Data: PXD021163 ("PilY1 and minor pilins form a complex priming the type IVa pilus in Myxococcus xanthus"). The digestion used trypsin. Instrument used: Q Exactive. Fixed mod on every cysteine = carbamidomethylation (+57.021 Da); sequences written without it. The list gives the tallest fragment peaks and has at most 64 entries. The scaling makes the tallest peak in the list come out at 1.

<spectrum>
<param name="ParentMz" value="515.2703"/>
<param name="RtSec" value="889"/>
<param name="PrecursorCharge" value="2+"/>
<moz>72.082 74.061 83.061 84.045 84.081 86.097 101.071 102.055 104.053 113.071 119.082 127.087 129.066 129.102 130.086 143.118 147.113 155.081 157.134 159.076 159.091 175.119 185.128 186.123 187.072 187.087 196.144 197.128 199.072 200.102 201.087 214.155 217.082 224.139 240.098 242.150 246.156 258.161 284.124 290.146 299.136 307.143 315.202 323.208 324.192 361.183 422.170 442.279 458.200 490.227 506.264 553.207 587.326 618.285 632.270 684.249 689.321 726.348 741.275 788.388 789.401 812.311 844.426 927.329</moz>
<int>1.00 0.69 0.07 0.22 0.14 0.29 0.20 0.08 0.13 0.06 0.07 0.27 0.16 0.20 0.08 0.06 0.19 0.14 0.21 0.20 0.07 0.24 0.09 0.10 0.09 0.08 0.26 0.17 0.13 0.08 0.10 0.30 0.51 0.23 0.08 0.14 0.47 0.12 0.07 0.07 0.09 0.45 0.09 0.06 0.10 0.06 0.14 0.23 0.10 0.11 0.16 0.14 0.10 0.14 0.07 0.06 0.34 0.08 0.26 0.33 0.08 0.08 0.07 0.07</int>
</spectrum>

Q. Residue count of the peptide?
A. Number of residues: 9.

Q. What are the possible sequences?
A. QLVAQEDAR
Confidence in the match: 99%

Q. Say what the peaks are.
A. 175.119 -> y1, 246.156 -> y2, 361.183 -> y3, 490.227 -> y4, 618.285 -> y5, 689.321 -> y6, 788.388 -> y7, 242.150 -> b2, 224.139 -> b2-18, 323.208 -> b3-18, 324.192 -> b3-17, 101.071 -> a1, 214.155 -> a2, 506.264 -> p-18^2, 72.082 -> imm(V), 84.045 -> imm(E-18), 86.097 -> imm(L/I), 102.055 -> imm(E)

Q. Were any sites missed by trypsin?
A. The peptide contains none.